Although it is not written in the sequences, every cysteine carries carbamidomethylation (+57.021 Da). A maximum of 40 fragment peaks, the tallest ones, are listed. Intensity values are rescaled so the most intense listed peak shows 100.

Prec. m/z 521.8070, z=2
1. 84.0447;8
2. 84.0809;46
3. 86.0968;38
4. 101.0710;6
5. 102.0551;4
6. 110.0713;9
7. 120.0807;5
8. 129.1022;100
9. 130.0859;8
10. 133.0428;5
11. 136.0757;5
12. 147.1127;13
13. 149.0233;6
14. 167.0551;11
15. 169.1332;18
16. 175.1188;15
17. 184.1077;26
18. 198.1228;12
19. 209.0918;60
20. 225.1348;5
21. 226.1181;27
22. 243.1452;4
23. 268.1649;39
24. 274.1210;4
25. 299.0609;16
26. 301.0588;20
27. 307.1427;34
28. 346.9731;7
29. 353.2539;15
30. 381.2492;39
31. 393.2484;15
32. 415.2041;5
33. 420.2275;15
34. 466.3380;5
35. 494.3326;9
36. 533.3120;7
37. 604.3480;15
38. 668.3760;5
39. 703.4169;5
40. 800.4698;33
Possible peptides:
1) NKPVALICK (confident, 99%)
Modified residues: only the fixed ones
Matched intensity: 61%
Cleavages seen: 7 of 8
Precursor neutral mass: 1041.599 Da
Order taken from the database: N1-K2
Peak labels: immonium K-NH3 84.0809, immonium L/I 86.0968, y1-H2O+ 129.1022, y1-NH3+ 130.0859, immonium C(cam) 133.0428, y1+ 147.1127, b2-H2O+ 225.1348, b2-NH3+ 226.1181, b2+ 243.1452, int PVA 268.1649, y2+ 307.1427, int PVAL 381.2492, y3+ 420.2275, int PVALI 494.3326, y4+ 533.3120, y5+ 604.3480, y6+ 703.4169, y7+ 800.4698

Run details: The biological material was derived from Schistosoma mansoni. Experimental condition: material: male posterior third (back end); time: adult, 45 days after mouse infection; sex: male. The sample was digested using trypsin.